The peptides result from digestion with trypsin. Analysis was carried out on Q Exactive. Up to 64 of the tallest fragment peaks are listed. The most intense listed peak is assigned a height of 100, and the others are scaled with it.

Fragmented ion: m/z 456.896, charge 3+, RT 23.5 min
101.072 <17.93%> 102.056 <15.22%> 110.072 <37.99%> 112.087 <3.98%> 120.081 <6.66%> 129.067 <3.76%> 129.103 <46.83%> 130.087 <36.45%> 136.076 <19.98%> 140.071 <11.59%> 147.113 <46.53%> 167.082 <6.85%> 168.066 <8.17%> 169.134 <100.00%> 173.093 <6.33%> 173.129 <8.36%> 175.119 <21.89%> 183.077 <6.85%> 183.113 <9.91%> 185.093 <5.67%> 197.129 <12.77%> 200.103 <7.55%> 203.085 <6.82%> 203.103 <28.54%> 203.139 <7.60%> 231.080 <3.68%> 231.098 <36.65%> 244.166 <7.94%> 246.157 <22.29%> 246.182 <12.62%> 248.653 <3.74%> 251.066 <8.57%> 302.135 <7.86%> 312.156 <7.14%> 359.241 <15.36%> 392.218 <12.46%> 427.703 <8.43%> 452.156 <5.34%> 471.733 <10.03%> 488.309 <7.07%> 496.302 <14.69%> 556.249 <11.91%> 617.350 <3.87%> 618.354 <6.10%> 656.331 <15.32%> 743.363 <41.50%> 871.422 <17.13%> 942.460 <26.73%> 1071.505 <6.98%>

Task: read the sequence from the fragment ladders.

In neutral form, the 3+ precursor at m/z 456.896 has a mass of 1367.666 Da.

y series, read from the C-terminus, beginning at water plus a proton (19.018):
y1 175.119: +156.101 = R
y2 246.157: +71.038 = A
y3 359.241: +113.084 = L/I
y4 496.302: +137.061 = H
y5 656.331: +160.029 = C(+57.02)
y6 743.363: +87.032 = S
y7 871.422: +128.059 = Q
y8 942.460: +71.038 = A
y9 1071.505: +129.045 = E
Delta mass, final y ion to intact peptide (MH+): 297.17 = a stretch that the mass alone does not identify

What the steps support is [297.17]EAQSC[+57.0215]HLAR; they leave the rest open. L = Leu or Ile.

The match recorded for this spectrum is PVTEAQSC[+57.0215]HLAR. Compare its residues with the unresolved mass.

297.17: PVT, 297.169 by calculation
Calculated mass 1367.662 Da; observed 1367.666 Da.

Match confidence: high
Matched peaks:
175.119  y1 +R
246.157  y2 +A
359.241  y3 +L
496.302  y4 +H
248.653  y4++
656.331  y5 +C[+57.0215]
743.363  y6 +S
871.422  y7 +Q
942.460  y8 +A
471.733  y8++
1071.505  y9 +E
197.129  b2 +PV
427.703  y7-NH3++
169.134  a2
200.103  int. AQ
203.103  int. TE-CO
231.098  int. TE
302.135  int. TEA
101.072  Imm-Q
102.056  Imm-E
110.072  Imm-H
112.087  Imm-R-NH3